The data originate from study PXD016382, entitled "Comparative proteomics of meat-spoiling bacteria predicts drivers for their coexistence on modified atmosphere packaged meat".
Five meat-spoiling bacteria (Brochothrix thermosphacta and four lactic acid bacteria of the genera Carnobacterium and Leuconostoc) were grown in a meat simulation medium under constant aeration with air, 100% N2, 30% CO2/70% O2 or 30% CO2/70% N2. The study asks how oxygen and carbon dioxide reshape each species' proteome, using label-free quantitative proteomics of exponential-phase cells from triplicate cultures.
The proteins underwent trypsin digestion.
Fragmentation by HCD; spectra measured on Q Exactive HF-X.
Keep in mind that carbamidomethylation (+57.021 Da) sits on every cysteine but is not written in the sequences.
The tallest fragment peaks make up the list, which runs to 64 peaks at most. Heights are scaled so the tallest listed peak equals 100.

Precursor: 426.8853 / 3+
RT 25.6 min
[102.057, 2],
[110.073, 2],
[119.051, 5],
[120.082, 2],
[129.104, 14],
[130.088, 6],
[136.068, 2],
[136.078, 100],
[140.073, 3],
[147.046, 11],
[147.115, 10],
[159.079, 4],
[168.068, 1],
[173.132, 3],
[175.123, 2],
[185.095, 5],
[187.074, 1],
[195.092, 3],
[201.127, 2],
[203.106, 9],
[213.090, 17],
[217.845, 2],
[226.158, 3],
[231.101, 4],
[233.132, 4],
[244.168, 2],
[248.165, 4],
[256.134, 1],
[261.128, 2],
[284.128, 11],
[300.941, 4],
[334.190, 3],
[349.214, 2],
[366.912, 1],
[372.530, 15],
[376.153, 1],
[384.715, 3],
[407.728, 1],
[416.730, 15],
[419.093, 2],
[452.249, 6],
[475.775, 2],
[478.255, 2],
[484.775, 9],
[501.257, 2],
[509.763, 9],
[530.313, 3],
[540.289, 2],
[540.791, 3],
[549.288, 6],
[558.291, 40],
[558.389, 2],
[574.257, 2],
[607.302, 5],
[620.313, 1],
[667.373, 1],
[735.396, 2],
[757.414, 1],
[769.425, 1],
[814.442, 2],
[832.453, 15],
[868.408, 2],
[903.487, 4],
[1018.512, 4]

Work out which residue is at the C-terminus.
K = lysine.

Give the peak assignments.
147.115 y1 +K, 248.165 y2 +T, 349.214 y3 +T, 478.255 y4 +E, 607.302 y5 +E, 735.396 y6 +K, 832.453 y7 +P, 416.730 y7²⁺, 903.487 y8 +A, 452.249 y8²⁺, 1018.512 y9 +D, 509.763 y9²⁺, 558.291 y10²⁺ +P, 372.530 y10³⁺, 261.128 b2 +YP, 376.153 b3 +D, 129.104 y1-H2O, 130.088 y1-NH3, 814.442 y7-H2O, 407.728 y7-H2O²⁺, 501.257 y9-NH3²⁺, 549.288 y10-H2O²⁺, 233.132 a2, 159.079 internal-DA-CO, 185.095 internal-PD-CO, 187.074 internal-DA, 203.106 internal-TT, 213.090 internal-PD, 226.158 internal-PK, 231.101 internal-ET, 284.128 internal-PDA, 102.057 Imm-E, 136.078 Imm-Y

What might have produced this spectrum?
  YPDAPKEETTK - 99%